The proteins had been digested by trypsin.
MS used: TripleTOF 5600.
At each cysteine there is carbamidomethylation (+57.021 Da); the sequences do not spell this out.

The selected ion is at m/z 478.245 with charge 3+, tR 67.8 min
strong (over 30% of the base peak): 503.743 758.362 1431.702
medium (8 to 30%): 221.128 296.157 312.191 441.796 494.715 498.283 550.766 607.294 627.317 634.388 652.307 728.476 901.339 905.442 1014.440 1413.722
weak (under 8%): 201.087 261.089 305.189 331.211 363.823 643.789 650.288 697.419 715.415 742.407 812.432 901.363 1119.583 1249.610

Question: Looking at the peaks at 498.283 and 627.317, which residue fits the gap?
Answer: They sit 129.034 apart, and that matches glutamate (E) (residue mass 129.043).

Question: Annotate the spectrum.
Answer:
mz,ion
498.283,y4
627.317,y5
758.362,y6
905.442,y7
503.743,y8(2+)
1119.583,y9
201.087,b2
296.157,b3-H2O

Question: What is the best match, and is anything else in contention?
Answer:
1) EALLTFMESVHR (prob. 0.99)

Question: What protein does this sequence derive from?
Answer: Carboxypeptidase Z (LOC110500666, A0A8C7SAP8), residues 509 to 520; the same sequence is also encoded elsewhere (other genes: 4).

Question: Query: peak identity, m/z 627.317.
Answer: The peak at m/z 627.317 belongs to y5, i.e. the last 5 residues (ESVHR), charge 1+.